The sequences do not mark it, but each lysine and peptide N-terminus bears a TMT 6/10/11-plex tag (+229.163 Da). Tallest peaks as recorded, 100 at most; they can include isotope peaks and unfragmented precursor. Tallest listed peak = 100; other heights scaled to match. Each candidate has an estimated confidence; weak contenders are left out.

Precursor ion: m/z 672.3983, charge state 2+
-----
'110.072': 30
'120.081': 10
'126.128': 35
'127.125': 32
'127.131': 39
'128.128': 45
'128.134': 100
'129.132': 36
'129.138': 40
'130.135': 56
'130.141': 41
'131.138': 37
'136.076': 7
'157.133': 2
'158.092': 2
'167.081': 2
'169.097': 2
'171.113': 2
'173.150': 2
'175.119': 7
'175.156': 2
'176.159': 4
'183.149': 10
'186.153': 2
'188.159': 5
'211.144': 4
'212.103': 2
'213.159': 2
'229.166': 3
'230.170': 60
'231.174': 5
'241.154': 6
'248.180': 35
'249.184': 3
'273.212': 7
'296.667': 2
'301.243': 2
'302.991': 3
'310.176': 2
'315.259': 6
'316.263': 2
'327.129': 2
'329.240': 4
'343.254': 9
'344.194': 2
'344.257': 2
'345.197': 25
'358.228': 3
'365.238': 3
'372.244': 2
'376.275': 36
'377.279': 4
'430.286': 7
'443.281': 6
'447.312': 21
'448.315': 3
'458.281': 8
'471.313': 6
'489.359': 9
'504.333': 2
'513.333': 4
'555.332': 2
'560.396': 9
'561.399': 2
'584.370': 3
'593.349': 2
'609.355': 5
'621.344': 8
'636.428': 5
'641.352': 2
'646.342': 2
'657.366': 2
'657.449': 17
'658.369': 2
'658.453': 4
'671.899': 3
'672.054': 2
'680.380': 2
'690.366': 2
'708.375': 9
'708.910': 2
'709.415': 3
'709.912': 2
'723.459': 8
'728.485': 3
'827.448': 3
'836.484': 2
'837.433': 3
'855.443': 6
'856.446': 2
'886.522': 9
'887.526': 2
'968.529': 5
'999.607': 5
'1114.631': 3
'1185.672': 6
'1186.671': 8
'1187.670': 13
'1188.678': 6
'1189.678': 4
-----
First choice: DIYSFLK
Conf.: 99%
Alternative assignments: n/a
Modifications: only the fixed ones | Formula: C59[13C]8H104N10[15N]2O16 | Monoisotopic mass: 1342.7902 Da | Error: -6.1 ppm | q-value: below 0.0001 | Precursor neutral mass: 1342.782 Da | Stretches of unproven order: none
Peak assignments:
376.275 y(1)
489.359 y(2)
636.428 y(3)
723.459 y(4)
886.522 y(5)
999.607 y(6)
345.197 b(1)
458.281 b(2)
621.344 b(3)
708.375 b(4)
855.443 b(5)
968.529 b(6)
690.366 b(4)-H2O
837.433 b(5)-H2O
430.286 a(2)
593.349 a(3)
680.380 a(4)
827.448 a(5)
120.081 imm F
136.076 imm Y
230.170 cleaved tag
126.128 reporter
127.125 reporter
127.131 reporter
128.128 reporter
128.134 reporter
129.132 reporter
129.138 reporter
130.135 reporter
130.141 reporter
131.138 reporter
231.174 cleaved tag M+1
377.279 y(1) M+1
856.446 b(5) M+1
887.526 y(5) M+1

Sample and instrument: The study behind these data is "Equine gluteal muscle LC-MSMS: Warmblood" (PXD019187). Organism(s): Equus caballus. Proteins were cut into peptides with trypsin. Acquisition was done on Q Exactive HF.